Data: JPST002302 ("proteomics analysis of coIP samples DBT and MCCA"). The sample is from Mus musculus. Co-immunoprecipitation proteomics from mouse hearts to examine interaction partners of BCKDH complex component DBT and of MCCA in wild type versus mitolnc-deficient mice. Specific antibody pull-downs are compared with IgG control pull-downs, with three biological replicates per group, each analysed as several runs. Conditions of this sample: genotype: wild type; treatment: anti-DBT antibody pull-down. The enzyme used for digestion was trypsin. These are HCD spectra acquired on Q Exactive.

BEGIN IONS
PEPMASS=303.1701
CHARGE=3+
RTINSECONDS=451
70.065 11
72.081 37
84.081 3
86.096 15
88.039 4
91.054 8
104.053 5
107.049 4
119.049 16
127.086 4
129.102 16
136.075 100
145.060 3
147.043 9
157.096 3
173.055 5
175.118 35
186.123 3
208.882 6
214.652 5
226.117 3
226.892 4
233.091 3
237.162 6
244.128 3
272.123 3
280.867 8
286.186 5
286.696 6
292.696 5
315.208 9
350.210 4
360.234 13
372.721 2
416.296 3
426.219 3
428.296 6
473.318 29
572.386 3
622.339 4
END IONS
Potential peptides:
* YDGVIK[Carbamidomethyl]R 90%
Modified residues: carbamidomethylation on K6
Elemental formula: C40H66N12O12
Calculated monoisotopic mass: 906.4923 Da
Precursor mass error: -4.2 ppm
Source protein: Lipoamide acyltransferase component of branched-chain alpha-keto acid dehydrogenase complex, mitochondrial (Dbt, P53395)
Protein positions: 114-120
Taxon: Mus musculus
Precursor neutral mass: 906.488 Da
Stretches of unproven order: none
Interpreted peaks: imm V = 72.081, imm L/I = 86.096, imm D = 88.039, int GV-CO = 129.102, imm Y = 136.075, int DG-CO = 145.060, int GV = 157.096, int DG = 173.055, y1 = 175.118, y3 2+ = 237.162, int DGV = 272.123, y4 2+ = 286.696, y5 2+ = 315.208, y2 = 360.234, y6 2+ = 372.721, y3 = 473.318, y4 = 572.386